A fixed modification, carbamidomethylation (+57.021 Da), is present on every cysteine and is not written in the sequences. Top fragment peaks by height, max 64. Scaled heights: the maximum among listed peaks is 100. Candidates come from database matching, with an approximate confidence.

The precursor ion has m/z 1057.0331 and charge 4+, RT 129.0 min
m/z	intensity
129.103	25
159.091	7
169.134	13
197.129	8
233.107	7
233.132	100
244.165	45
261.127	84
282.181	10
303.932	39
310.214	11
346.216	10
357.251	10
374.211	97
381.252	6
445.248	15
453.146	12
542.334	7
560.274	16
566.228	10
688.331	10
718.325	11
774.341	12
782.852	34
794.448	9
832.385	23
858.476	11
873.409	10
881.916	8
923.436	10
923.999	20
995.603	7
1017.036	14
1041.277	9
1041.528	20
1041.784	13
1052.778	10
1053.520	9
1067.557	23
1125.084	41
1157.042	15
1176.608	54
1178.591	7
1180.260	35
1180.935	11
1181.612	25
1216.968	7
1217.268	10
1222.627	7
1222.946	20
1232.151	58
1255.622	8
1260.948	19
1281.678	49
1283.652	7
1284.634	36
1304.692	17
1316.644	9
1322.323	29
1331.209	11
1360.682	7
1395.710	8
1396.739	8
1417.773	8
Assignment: M[Oxidation]LLADQGQSW[Dioxidation]KEEVVTIDTWMQGLLKPTCLYGQLPK
Probability: 0.85
Modifications: oxidation on M1 and dioxidation on W10
Formula: C188H298N46O58S3
Theoretical neutral mass: 4224.0945 Da
Precursor mass error: +2.1 ppm
Share of listed intensity explained: 78%
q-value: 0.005
Neutral mass: 4224.103 Da
Residues the ladder does not order: M1-L2, G7-Q8, S9-E12, G23-L24, P27-Y31, G32-Q33, P35-K36
Fragment annotation:
  129.103 y1-H2O
  159.091 immonium W
  197.129 b2-CH4SO
  233.132 a2
  244.165 y2
  261.127 b2
  310.214 b3-CH4SO
  346.216 a3
  357.251 y3
  374.211 b3
  381.252 b4-CH4SO
  445.248 b4
  542.334 y5
  560.274 b5
  688.331 b6
  718.325 b12++
  774.341 b13-NH3++
  782.852 b13++
  794.448 y14++
  832.385 b14++
  858.476 y15++
  873.409 b8
  881.916 b15++
  923.436 b16-H2O++
  923.999 y16++
  1017.036 y17++
  1052.778 precursor-NH3++++
  1067.557 y18++
  1125.084 y19++
  1176.608 y10
  1181.612 y20++
  1222.627 y31+++
  1232.151 y21++
  1260.948 y32+++
  1281.678 y22++
  1284.634 y33+++
  1304.692 y11
  1322.323 y34+++
  1331.209 y23++
  1395.710 y24++
  1417.773 y12

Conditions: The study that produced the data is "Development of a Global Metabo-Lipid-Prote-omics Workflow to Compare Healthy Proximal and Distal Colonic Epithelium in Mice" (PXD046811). The sample derives from Mus musculus. Conditions of this sample: genotype: wild type; health: healthy. Proteolysis: trypsin. How were the spectra acquired? On Q Exactive HF-X, using HCD.